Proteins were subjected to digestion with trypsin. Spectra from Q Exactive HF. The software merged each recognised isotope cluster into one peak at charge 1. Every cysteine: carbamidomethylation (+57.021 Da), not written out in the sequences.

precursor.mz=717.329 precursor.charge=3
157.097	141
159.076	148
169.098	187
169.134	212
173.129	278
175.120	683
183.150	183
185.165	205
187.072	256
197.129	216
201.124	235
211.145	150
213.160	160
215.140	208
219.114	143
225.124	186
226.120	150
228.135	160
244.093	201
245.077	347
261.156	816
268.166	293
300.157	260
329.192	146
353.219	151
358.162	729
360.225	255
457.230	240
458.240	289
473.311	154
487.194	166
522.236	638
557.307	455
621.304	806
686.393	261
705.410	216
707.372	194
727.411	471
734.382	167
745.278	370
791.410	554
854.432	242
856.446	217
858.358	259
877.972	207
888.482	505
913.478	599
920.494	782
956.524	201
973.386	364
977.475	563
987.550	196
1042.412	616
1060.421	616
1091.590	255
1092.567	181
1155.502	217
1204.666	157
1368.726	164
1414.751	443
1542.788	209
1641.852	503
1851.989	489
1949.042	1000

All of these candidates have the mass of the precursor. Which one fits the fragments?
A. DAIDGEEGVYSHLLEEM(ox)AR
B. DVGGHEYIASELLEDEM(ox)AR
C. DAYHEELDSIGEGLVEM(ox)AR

The peptide is DAYHEELDSIGEGLVEM(ox)AR (C).

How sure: 0.99
Labelled peaks: 175.120 y1, 522.236 y4, 621.304 y5, 734.382 y6, 791.410 y7, 977.475 y9, 187.072 b2, 487.194 b4, 745.278 b6, 858.358 b7, 973.386 b8, 1060.421 b9, 329.192 y3-CH4SO, 458.240 y4-CH4SO, 557.307 y5-CH4SO, 727.411 y7-CH4SO, 913.478 y9-CH4SO, 1042.412 b9-H2O, 1155.502 b10-H2O, 159.076 a2, 244.093 internal GEG, 300.157 internal IGE, 358.162 internal ELD